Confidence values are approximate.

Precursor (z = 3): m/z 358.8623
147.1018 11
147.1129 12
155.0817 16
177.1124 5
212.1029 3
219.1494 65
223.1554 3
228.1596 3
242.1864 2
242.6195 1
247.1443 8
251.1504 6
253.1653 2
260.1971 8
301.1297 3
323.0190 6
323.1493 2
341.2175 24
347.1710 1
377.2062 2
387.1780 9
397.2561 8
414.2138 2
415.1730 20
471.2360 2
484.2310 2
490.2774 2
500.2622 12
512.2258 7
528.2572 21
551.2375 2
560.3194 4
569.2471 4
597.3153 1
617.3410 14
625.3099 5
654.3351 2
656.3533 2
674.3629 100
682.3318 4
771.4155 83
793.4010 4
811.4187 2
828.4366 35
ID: FVGPGGYHLK
Assignment confidence: 99%
Not ruled out: none in contention
Modifications: none
Chemical formula: C52H75N13O12
Fragment assignments: 147.1129 is y1 | 155.0817 is int GP | 212.1029 is int GPG | 219.1494 is a2 | 223.1554 is int HL-28 | 242.1864 is y2-18 | 247.1443 is b2 | 251.1504 is int HL | 260.1971 is y2 | 301.1297 is int YH | 397.2561 is y3 | 414.2138 is int YHL | 415.1730 is int GGYH | 471.2360 is int GYHL | 512.2258 is int PGGYH | 560.3194 is y4 | 617.3410 is y5 | 625.3099 is int PGGYHL | 674.3629 is y6 | 771.4155 is y7 | 828.4366 is y8

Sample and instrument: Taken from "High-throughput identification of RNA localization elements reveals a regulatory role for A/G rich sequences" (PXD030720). The origin of the sample is Mus musculus. Conditions of this sample: material: RNA pull-down eluate from differentiated neuronal cell lysate; extract: desthiobiotinylated RNA affinity purification. Proteolysis: trypsin. The measurements were made on Q Exactive HF. Where isotope peaks gave a fragment's charge, it was converted to its singly charged m/z.